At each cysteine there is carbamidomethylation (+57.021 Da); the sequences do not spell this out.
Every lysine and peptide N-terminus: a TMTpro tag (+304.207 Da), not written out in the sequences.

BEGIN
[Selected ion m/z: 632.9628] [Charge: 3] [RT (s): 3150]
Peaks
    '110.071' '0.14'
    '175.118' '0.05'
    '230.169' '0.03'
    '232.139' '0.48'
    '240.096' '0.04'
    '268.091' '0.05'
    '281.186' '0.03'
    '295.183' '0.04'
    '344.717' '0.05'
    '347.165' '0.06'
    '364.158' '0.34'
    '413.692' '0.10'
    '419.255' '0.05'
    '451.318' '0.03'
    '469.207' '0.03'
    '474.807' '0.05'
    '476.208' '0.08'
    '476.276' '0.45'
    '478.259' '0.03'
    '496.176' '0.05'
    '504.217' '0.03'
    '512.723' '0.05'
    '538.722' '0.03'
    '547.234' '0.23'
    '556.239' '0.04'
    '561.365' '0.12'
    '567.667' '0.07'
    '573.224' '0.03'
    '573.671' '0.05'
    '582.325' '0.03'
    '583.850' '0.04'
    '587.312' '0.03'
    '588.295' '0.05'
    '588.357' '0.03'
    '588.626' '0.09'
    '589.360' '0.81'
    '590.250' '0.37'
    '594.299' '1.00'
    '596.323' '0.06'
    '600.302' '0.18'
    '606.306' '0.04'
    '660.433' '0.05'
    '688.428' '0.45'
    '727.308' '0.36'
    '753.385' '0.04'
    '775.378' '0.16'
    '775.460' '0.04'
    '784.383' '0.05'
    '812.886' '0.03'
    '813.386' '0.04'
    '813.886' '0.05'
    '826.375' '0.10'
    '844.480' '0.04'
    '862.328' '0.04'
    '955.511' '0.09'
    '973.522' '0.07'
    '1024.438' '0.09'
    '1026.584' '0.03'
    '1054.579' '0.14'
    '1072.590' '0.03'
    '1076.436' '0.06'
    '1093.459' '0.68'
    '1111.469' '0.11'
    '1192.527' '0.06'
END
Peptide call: NGLVSS[Phospho]EVHNEDGR (95%)
PTMs: phosphorylation on S6; Molecular formula: C68[13C]7H123N22[15N]2O31P; Calculated mass: 1895.8699 Da; Error: -1.8 ppm; Cleavages seen: 12 of 13; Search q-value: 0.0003; Stretches of unproven order: S6-E7
Assigned peaks: 110.071 [Imm-H]; 175.118 [y1]; 232.139 [y2]; 347.165 [y3]; 364.158 [y6 2+]; 413.692 [y7 2+]; 419.255 [b1]; 469.207 [y8-H2O 2+]; 476.208 [y4]; 476.276 [b2]; 496.176 [internal-HNED]; 512.723 [y9-H3PO4 2+]; 556.239 [y10-H3PO4 2+]; 561.365 [a3]; 573.224 [y5-NH3]; 589.360 [b3]; 590.250 [y5]; 600.302 [p-H3PO4 3+]; 660.433 [a4]; 688.428 [b4]; 727.308 [y6]; 775.460 [b5]; 784.383 [b12-H3PO4 2+]; 812.886 [b13-H3PO4 2+]; 813.386 [b13-H3PO4 2+ iso1]; 813.886 [b13-H3PO4 2+ iso2]; 826.375 [y7]; 844.480 [b6-H3PO4]; 973.522 [b7-H3PO4]; 1024.438 [y9-H3PO4]; 1072.590 [b8-H3PO4]; 1111.469 [y10-H3PO4]

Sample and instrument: Recorded for this sample: fraction: 1. Proteolytic enzyme: trypsin. Peptides were fragmented with HCD.